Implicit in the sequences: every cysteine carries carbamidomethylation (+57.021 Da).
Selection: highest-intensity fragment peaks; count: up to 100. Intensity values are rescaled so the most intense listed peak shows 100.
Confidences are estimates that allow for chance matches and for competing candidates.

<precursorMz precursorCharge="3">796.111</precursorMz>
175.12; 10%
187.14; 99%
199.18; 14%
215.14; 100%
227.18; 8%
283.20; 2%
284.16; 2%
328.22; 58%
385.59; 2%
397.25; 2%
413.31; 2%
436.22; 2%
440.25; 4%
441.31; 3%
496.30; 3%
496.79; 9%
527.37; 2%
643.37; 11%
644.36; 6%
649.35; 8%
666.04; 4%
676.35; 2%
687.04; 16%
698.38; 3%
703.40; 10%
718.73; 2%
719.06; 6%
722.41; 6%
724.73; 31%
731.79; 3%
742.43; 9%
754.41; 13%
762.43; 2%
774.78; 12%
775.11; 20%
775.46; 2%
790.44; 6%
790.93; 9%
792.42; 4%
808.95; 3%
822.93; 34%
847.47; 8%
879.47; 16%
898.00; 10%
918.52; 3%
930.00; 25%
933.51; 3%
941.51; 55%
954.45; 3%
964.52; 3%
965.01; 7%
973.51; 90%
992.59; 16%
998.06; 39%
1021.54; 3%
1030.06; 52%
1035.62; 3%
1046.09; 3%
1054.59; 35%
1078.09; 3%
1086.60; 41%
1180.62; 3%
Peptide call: TLLISTLHRPM[+15.9949]DLHVFHALR, probability 0.99
Modified residues: oxidation on M11
Formula: C108H176N32O27S
Share of listed intensity explained: 87%
Backbone bonds with an ion: 13 of 19
Neutral mass: 2385.311 Da
Peak assignments: [(215.14, "b_2"), (187.14, "a_2"), (973.51, "y_16^2+"), (328.22, "b_3"), (941.51, "y_16-CH4SO^2+"), (1030.06, "y_17^2+"), (1086.60, "y_18^2+"), (998.06, "y_17-CH4SO^2+"), (1054.59, "y_18-CH4SO^2+"), (724.73, "y_18^3+"), (930.00, "y_15^2+"), (775.11, "parent-CH4SO^3+ isotope"), (992.59, "y_8"), (879.47, "y_14^2+"), (687.04, "y_17^3+"), (199.18, "int. LL-CO"), (754.41, "b_13^2+"), (774.78, "parent-CH4SO^3+"), (643.37, "y_5"), (898.00, "y_15-CH4SO^2+"), (175.12, "y_1"), (496.79, "y_8^2+"), (742.43, "y_6"), (847.47, "y_14-CH4SO^2+"), (227.18, "int. LL"), (965.01, "y_16-NH3^2+"), (790.44, "parent-NH3^3+"), (440.25, "y_7^2+"), (1078.09, "y_18-NH3^2+"), (441.31, "b_4"), (496.30, "y_4"), (964.52, "y_16-H2O^2+"), (1021.54, "y_17-NH3^2+"), (1035.62, "b_9"), (762.43, "y_19^3+"), (676.35, "y_11^2+"), (413.31, "a_4")]

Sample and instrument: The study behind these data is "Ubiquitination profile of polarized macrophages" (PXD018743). Organism(s): Mus musculus. Conditions of this sample: material: macrophages; treatment: interleukin-4; extract: K-ε-GG ubiquitin remnant peptide enrichment. Peptides were generated by digestion with trypsin. Acquisition: HCD on Q Exactive.